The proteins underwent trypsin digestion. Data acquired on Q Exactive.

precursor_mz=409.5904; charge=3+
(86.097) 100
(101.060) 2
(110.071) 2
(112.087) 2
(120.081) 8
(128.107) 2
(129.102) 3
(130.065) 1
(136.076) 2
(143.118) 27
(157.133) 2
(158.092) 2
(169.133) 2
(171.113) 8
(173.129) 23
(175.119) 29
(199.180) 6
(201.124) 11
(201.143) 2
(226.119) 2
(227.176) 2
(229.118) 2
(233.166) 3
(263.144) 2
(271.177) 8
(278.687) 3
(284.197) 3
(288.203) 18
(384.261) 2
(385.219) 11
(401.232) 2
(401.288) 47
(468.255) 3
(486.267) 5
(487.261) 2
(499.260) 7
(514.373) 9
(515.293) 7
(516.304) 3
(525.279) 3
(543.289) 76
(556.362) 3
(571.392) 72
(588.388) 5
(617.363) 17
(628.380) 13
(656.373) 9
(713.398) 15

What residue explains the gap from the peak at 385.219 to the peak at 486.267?
The gap comes to 101.048. The residue that fits is threonine (T), residue mass 101.048.

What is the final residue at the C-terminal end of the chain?
Arginine (R)

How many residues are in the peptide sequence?
Its length is 11 residues.

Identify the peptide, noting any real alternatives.
- RLDTGIGLLLR (very high, 99%)

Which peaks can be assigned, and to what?
86.097 Imm-L/I, 112.087 Imm-R-NH3, 143.118 GI-CO internal, 158.092 y1-NH3, 171.113 GI internal, 175.119 y1, 199.180 LL-CO internal, 201.124 LD-CO internal, 227.176 LL internal, 229.118 LD internal, 263.144 b5-H2O^2, 271.177 y2-NH3, 284.197 IGL internal, 288.203 y2, 384.261 y3-NH3, 385.219 b3, 401.288 y3, 468.255 b4-H2O, 486.267 b4, 514.373 y4, 515.293 a5, 525.279 b5-H2O, 543.289 b5, 571.392 y5, 628.380 a6, 656.373 b6, 713.398 b7

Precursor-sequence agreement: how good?
Taking 409.5908 as the calculated m/z, the error equals -1.0 ppm.

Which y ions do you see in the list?
y1, y2, y3, y4 and y5.

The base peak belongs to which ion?
m/z 86.097 is labelled Imm-L/I, which refers to the immonium ion of leucine or isoleucine.

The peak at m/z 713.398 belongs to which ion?
At m/z 713.398 the ion is b7, which denotes the first 7 residues (RLDTGIG), charge 1+.